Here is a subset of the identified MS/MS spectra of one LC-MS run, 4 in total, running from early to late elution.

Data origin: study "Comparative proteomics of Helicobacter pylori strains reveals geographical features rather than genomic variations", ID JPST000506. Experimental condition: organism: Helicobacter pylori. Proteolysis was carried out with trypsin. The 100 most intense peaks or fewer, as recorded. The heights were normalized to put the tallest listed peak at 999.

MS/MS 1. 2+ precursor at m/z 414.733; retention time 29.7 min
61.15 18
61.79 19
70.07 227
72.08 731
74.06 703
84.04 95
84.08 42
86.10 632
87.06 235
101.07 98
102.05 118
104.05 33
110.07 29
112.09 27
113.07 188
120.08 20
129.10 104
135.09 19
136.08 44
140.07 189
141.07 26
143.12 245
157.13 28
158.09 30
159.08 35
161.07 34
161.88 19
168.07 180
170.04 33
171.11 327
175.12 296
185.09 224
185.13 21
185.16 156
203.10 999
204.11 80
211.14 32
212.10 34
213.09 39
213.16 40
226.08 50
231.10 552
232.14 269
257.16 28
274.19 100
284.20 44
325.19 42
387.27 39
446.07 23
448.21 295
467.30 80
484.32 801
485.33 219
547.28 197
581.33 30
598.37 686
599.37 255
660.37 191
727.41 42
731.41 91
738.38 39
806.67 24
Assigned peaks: 175.12 y_1 +R; 274.19 y_2 +V; 387.27 y_3 +L; 484.32 y_4 +P; 598.37 y_5 +N; 727.41 y_6 +E; 231.10 b_2 +TE; 158.09 y_1-NH3; 257.16 y_2-NH3; 467.30 y_4-NH3; 213.09 b_2-H2O; 74.06 a_1; 203.10 a_2; 185.16 int LV-CO; 211.14 int PL; 212.10 int NP; 213.16 int LV; 325.19 int NPL; 70.07 P immonium; 72.08 V immonium; 84.04 E-H2O immonium; 86.10 L/I immonium; 87.06 N immonium; 102.05 E immonium; 112.09 R-NH3 immonium; 204.11 a_2 iso1; 485.33 y_4 iso1; 599.37 y_5 iso1
Shortlist: {"TENPLVR": "almost certain, 99%"}
Modifications: none | Explained intensity: 69%

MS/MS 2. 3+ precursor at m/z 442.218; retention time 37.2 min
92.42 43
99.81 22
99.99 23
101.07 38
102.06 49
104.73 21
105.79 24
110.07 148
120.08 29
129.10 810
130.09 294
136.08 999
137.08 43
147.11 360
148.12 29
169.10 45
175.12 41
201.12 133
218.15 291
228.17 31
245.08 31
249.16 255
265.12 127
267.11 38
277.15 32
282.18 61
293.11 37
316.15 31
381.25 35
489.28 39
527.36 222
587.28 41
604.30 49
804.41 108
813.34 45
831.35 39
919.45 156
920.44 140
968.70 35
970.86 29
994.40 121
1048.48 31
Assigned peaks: 147.11 y_1 +K; 218.15 y_2 +A; 489.28 y_4 +RD; 604.30 y_5 +D; 804.41 y_7 +SL; 919.45 y_8 +D; 1048.48 y_9 +E; 277.15 b_2 +IY; 129.10 y_1-H2O; 130.09 y_1-NH3; 201.12 y_2-NH3; 316.15 y_3-NH3; 587.28 y_5-NH3; 249.16 a_2; 265.12 int YE-CO; 293.11 int YE; 102.06 E immonium; 136.08 Y immonium; 137.08 Y immonium iso1; 148.12 y_1 iso1
Shortlist: {"IYEDSLDRDAK": "almost certain, 99%"}
Modifications: none | Explained intensity: 76%

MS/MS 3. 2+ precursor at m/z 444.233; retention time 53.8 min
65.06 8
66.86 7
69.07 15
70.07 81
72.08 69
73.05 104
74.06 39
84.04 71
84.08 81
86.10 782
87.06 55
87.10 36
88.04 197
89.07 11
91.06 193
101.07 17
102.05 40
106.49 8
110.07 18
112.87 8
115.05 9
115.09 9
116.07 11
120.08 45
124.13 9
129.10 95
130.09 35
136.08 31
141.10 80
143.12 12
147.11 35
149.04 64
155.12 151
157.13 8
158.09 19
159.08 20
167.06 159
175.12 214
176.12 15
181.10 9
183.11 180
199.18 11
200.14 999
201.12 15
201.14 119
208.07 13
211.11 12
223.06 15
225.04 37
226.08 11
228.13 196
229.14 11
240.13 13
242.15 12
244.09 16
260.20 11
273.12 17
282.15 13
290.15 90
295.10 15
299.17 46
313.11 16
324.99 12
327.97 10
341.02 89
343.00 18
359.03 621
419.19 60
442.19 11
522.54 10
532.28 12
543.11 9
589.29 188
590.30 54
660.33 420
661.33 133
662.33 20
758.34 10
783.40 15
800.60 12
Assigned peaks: 175.12 y_1 +R; 290.15 y_2 +D; 419.19 y_3 +E; 589.29 y_5 +GL; 660.33 y_6 +A; 228.13 b_2 +NI; 299.17 b_3 +A; 158.09 y_1-NH3; 273.12 y_2-NH3; 211.11 b_2-NH3; 282.15 b_3-NH3; 87.06 a_1; 200.14 a_2; 242.15 int IAG; 84.04 E-H2O immonium; 86.10 L/I immonium; 88.04 D immonium; 102.05 E immonium; 87.10 L/I immonium iso1; 176.12 y_1 iso1; 201.14 a_2 iso1; 229.14 b_2 iso1; 590.30 y_5 iso1; 661.33 y_6 iso1; 662.33 y_6 iso2
Shortlist: {"NIAGLEDR": "almost certain, 99%"}
Modifications: none | Explained intensity: 59%

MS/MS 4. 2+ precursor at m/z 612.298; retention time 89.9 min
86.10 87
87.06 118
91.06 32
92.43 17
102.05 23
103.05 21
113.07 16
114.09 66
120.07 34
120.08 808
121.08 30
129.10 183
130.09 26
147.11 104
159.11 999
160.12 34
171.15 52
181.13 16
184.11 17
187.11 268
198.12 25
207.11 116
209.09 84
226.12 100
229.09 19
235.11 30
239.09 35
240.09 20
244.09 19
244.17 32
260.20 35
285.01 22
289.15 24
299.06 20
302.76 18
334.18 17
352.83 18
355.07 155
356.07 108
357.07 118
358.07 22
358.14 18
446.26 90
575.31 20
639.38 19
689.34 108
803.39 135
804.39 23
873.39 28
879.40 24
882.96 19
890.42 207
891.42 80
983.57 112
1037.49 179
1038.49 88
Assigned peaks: 147.11 y_1 +K; 260.20 y_2 +L; 446.26 y_4 +GE; 575.31 y_5 +E; 689.34 y_6 +N; 803.39 y_7 +N; 890.42 y_8 +S; 1037.49 y_9 +F; 187.11 b_2 +SV; 334.18 b_3 +F; 129.10 y_1-H2O; 130.09 y_1-NH3; 873.39 y_8-NH3; 159.11 a_2; 207.11 int FS-CO; 229.09 int NN; 235.11 int FS; 244.09 int NE; 358.14 int NNE; 86.10 L/I immonium; 87.06 N immonium; 102.05 E immonium; 120.08 F immonium; 121.08 F immonium iso1; 160.12 a_2 iso1; 804.39 y_7 iso1; 1038.49 y_9 iso1
Shortlist: {"SVFSNNEGELK": "almost certain, 99%"}
Modifications: none | Explained intensity: 74%